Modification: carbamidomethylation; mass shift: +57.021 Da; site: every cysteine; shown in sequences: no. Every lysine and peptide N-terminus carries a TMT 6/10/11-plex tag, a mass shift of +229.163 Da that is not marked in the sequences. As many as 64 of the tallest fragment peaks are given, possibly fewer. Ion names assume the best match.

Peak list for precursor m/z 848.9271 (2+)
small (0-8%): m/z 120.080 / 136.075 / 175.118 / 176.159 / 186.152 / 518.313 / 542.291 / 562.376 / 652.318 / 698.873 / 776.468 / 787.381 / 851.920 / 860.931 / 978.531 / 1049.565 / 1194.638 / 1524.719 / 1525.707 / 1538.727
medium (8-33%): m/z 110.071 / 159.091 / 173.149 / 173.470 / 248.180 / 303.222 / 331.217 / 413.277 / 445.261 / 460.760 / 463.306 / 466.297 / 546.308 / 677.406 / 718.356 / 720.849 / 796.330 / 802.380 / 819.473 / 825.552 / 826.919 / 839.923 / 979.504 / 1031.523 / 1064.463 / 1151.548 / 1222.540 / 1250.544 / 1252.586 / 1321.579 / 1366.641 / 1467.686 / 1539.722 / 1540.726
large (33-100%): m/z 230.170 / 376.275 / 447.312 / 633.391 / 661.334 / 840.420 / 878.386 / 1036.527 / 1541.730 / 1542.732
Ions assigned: 159.09: imm W, 230.17: whole tag, 303.22: a1, 331.22: b1, 376.28: y1, 445.26: b2, 447.31: y2, 518.31: a3, 546.31: b3, 633.39: y3, 661.33: b4, 718.36: b5, 819.47: y4, 839.92: precursor-H2O(2+), 840.42: precursor-NH3(2+), 878.39: b6, 979.50: y5, 1036.53: y6, 1064.46: b7, 1151.55: y7, 1250.54: b8, 1252.59: y8, 1321.58: b9, 1366.64: y9
Candidate peptides:
1. TNTDGCWWAK, probability 99%
Mods: only the fixed ones
Elemental formula: C70[13C]8H115N17[15N]2O21S
Matched intensity: 61%
Backbone bonds with an ion: 9 of 9
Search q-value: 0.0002
From protein: Vacuolar protein sorting/targeting protein 10 (CTHT_0009300, G0S0A2)
Residues: 174-183
Taxon: Chaetomium thermophilum
Neutral mass: 1695.840 Da

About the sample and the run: The sample was prepared from Thermochaetoides thermophila. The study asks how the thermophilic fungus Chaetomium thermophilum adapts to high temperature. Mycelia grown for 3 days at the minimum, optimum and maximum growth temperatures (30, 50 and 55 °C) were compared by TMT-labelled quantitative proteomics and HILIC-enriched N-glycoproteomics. Sample details: strain: CGMCC 3.17990; material: mycelium; medium: CCM medium; time: 3 days growth; temperature: 30, 50 and 55 °C mixed in one TMT set; fraction: 10. The protease used was trypsin. The peptide ions were fragmented by HCD; the mass spectrometer was Q Exactive Plus.